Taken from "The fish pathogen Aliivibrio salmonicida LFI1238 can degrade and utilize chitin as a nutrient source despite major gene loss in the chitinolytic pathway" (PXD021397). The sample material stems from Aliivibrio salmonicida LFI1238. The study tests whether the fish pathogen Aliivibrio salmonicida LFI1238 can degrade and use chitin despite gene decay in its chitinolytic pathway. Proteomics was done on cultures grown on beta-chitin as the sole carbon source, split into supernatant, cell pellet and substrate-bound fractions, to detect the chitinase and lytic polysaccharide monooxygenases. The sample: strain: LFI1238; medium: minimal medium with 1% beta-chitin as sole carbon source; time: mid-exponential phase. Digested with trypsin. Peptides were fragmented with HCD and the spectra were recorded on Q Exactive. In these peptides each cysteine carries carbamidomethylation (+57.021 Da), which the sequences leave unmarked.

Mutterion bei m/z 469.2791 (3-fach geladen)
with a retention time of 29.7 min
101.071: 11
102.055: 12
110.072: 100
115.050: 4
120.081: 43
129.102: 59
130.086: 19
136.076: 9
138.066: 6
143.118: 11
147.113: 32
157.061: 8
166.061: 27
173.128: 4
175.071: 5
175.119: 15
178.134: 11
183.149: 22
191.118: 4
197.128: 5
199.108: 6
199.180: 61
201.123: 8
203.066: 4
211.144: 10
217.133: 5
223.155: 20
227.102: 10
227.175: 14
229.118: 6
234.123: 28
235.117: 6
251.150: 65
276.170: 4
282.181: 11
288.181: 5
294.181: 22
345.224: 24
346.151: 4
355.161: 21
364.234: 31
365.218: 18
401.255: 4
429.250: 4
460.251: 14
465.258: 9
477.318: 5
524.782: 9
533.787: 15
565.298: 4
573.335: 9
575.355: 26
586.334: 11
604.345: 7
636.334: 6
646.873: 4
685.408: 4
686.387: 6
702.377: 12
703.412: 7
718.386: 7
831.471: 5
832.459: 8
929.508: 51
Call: ILLHPEQPIAFK (near certain)
PTMs: none
Chemical formula: C68H108N16O16
Calculated monoisotopic mass: 1404.8129 Da
Share of listed intensity explained: 75%
Cleavages seen: 10 of 11
Protein: NAD(P)H-flavin reductase (fre, B6EPB0)
Position in protein: 20-31
Protein's organism: Aliivibrio salmonicida
Neutral mass: 1404.815 Da
Order not shown by the fragments: P8-I9
Fragment ions: y(1) (147.113), y(2) (294.181), y(3) (365.218), y(5) (575.355), y(5)^2+ (288.181), y(7) (832.459), y(8) (929.508), y(8)^2+ (465.258), y(9)^2+ (533.787), y(11)^2+ (646.873), b(2) (227.175), b(4) (477.318), b(6) (703.412), b(7) (831.471), y(1)-H2O (129.102), y(1)-NH3 (130.086), y(2)-H2O (276.170), y(6)-NH3 (686.387), y(9)-H2O^2+ (524.782), b(6)-H2O (685.408), a(2) (199.180), int PI-CO (183.149), int PE-CO (199.108), int PI (211.144), int LH-CO (223.155), int PE (227.102), int HP (235.117), int LH (251.150), int PIA (282.181), int PEQ (355.161), int LLH (364.234), int PIAF (429.250), int PEQPI (565.298), int PEQPIA (636.334), Imm-Q (101.071), Imm-E (102.055), Imm-H (110.072), Imm-F (120.081)